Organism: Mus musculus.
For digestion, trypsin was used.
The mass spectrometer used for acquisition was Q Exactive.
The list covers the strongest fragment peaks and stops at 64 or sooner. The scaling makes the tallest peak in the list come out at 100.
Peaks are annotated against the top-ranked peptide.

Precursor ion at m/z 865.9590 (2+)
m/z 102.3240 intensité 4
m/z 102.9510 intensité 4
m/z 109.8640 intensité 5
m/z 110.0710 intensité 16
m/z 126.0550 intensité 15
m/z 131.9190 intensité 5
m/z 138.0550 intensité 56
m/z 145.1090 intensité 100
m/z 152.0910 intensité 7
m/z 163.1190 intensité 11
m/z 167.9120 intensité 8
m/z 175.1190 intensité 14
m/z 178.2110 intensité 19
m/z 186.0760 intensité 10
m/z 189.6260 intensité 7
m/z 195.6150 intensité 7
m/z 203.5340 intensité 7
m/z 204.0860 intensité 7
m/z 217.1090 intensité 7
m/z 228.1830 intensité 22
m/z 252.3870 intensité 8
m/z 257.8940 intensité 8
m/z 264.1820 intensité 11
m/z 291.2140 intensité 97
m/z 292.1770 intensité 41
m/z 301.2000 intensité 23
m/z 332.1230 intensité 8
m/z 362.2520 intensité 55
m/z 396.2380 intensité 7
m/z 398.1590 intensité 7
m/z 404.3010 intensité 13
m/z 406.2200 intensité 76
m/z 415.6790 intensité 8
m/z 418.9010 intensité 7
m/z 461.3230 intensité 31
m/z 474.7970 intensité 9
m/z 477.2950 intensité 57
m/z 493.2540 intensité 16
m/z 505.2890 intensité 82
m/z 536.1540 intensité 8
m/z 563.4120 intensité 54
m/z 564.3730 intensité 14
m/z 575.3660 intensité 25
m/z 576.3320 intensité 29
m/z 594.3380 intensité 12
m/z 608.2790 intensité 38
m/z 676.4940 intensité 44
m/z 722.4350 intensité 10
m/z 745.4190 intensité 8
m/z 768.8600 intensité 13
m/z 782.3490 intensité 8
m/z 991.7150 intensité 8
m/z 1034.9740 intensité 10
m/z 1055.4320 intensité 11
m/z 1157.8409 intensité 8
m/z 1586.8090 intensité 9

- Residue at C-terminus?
  It is lysine (K).

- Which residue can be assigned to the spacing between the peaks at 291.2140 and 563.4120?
  The separation is 272.1980, consistent with lysine (K) with an iTRAQ 4-plex tag at residue mass 272.1970.

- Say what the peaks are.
  291.21 = y1+ +K[+144.1021], 563.41 = y2+ +K[+144.1021], 676.49 = y3+ +I, 292.18 = b1+ +[+144.1021]-F, 493.25 = b3+ +SN, 608.28 = b4+ +D, 1055.43 = b8+, 264.18 = a1+, 145.11 = tag ion

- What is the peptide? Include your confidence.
  [+144.1021]-FSNDATC[+57.0215]DIK[+144.1021]K[+144.1021]
ID confidence: 0.98

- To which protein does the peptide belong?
  Pyruvate dehydrogenase E1 component subunit alpha, testis-specific form, mitochondrial (Pdha2, P35487), residues 31 to 41.